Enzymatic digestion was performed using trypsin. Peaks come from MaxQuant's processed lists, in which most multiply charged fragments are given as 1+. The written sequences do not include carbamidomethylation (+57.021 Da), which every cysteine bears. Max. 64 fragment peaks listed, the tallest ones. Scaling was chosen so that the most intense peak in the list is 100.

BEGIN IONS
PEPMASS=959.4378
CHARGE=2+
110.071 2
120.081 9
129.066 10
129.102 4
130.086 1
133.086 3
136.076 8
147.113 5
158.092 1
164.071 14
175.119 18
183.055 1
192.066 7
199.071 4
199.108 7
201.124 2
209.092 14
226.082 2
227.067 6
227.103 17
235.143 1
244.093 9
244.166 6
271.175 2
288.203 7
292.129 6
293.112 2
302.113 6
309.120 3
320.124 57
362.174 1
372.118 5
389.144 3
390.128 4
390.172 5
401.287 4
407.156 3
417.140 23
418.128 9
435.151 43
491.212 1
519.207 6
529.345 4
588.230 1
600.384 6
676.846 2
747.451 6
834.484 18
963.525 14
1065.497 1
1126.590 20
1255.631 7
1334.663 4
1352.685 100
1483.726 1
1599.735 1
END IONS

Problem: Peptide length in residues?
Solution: Peptide length = 15 residues.

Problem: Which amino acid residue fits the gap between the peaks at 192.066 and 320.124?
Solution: The interval measures 128.058 and matches glutamine (Q), residue mass 128.059.

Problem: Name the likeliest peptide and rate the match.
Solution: (+27.99)-YQDMPEYESFAQLLR
Estimated confidence: good, 85%
Close rivals: none close

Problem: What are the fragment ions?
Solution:
mz,ion
120.08,F immonium
136.08,Y immonium
158.09,y1-NH3
164.07,a1
175.12,y1
192.07,b1
199.11,internal PE-CO
209.09,internal PE-H2O
227.10,internal PE
244.09,internal QD
271.18,y2-NH3
288.20,y2
292.13,a2
293.11,internal EY
302.11,b2-H2O
320.12,b2
401.29,y3
407.16,a3
417.14,b3-H2O
418.13,b3-NH3
435.15,b3
519.21,internal PEYE
529.35,y4
600.38,y5
676.85,y11(2+)
747.45,y6
834.48,y7
963.53,y8
1126.59,y9
1255.63,y10
1334.66,y11-H2O
1352.69,y11
1483.73,y12

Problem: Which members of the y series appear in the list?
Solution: y1, y2, y3, y4, y5, y6, y7, y8, y9, y10, y11 and y12.

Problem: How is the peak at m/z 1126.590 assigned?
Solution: The peak at m/z 1126.590 is assigned to y9, which represents the last 9 residues (YESFAQLLR), charge 1+.

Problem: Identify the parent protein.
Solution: Protein transport protein SEC23 (LOC118275263, A0A9R0DQI1, Spodoptera frugiperda), residues 672 to 686; the same sequence is also encoded elsewhere (other genes: 2).